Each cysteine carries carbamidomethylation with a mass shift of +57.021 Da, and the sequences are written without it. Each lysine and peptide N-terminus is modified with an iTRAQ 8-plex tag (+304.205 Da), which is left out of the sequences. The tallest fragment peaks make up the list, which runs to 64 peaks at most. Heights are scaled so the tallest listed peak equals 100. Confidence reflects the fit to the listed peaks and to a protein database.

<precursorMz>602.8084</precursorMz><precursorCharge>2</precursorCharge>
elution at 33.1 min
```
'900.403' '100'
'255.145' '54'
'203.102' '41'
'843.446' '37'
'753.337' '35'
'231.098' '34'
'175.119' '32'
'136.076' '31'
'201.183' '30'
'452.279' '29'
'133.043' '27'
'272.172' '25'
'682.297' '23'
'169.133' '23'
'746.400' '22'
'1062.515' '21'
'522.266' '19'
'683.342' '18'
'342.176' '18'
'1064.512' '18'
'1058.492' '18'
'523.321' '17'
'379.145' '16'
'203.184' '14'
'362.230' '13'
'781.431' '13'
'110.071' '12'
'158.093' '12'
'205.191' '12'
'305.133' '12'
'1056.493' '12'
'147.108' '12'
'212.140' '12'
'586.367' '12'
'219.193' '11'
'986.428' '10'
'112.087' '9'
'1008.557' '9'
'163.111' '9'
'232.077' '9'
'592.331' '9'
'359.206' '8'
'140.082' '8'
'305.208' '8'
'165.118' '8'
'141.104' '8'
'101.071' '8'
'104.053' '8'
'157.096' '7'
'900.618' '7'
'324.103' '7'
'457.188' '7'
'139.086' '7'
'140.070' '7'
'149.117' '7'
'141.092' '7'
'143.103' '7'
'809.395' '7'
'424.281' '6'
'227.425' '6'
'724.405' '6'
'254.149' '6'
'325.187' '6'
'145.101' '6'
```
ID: FACYSPR
Chance of being right: 99%
Calculated mass: 1203.6013 Da | Intensity explained: 35% | Bond coverage: 6 of 6 | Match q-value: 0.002 | Source protein: Uncharacterized protein (LOC102189753, A0A452FKE5) | Position in protein: 1596-1602 | Taxon: Capra hircus | Stretches of unproven order: none
What each peak is:
112.087 immonium R-NH3
133.043 immonium C(cam)
136.076 immonium Y
158.093 y1-NH3
175.119 y1
255.145 y2-NH3
272.172 y2
342.176 y3-NH3
359.206 y3
424.281 a1
452.279 b1
522.266 y4
523.321 b2
682.297 y5
683.342 b3
753.337 y6

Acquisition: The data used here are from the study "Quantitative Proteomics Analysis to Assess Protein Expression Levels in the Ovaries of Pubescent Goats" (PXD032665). Sample from Capra hircus. The sample: strain: Anhui white goat; material: ovary; itraq mix: prepubertal and pubertal ovaries. Proteins were subjected to digestion with trypsin. The instrument was Q Exactive HF.